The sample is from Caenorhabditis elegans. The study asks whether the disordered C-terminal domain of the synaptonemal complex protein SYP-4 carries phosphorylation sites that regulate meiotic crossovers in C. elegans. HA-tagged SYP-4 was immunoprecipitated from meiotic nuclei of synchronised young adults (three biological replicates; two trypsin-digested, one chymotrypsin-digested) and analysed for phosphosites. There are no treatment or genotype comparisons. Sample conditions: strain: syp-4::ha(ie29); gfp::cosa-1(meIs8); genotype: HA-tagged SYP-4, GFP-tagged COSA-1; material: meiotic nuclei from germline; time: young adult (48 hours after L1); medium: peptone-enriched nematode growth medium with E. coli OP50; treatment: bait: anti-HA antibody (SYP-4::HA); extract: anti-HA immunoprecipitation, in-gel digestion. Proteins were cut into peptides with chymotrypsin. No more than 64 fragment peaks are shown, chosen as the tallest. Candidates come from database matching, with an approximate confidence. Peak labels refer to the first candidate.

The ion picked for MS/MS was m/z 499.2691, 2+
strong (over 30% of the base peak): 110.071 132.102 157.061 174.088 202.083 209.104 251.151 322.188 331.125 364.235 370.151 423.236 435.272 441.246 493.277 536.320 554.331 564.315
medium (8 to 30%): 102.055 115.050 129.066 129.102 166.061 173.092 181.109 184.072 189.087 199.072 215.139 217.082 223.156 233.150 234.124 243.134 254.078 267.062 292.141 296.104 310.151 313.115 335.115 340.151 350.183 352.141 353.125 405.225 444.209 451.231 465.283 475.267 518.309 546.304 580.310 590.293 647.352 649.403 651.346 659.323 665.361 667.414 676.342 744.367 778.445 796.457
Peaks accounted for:
ion	m/z
y4+	441.246
int(HA)	209.104
a2+	174.088
y4-H2O+	423.236
immonium H	110.071
b2+	202.083
int(IH)	251.151
int(IIH)	364.235
y5-H2O+	536.320
y5+	554.331
int(IHA)	322.188
b3+	331.125
y1+	132.102
int(IIHA)	435.272
int(EIIH)	493.277
y2+	233.150
y6+	667.414
b3-H2O+	313.115
int(HAT)	310.151
int(SE)	217.082
int(SE-CO)	189.087
immonium E	102.055
int(AT)	173.092
int(IH-CO)	223.156
int(HA-CO)	181.109
y7+	796.457
y7-H2O+	778.445
y6-H2O+	649.403
b2-H2O+	184.072
y2-H2O+	215.139
b4+	444.209
int(EI)	243.134
int(SE-H2O)	199.072
b6-H2O+	676.342
int(HAT-H2O)	292.141
Candidate: NSEIIHATL
Confidence: 0.99
Elemental formula: C43H72N12O15; Theoretical neutral mass: 996.5240 Da; Precursor error: -0.4 ppm; Share of listed intensity explained: 70%; Backbone bonds with an ion: 6 of 8; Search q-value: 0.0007; Protein match: Small-subunit processome Utp12 domain-containing protein (CELE_T10B5.3, O76407); Protein positions: 107-115; Taxon: Caenorhabditis elegans; Observed mass: 996.524 Da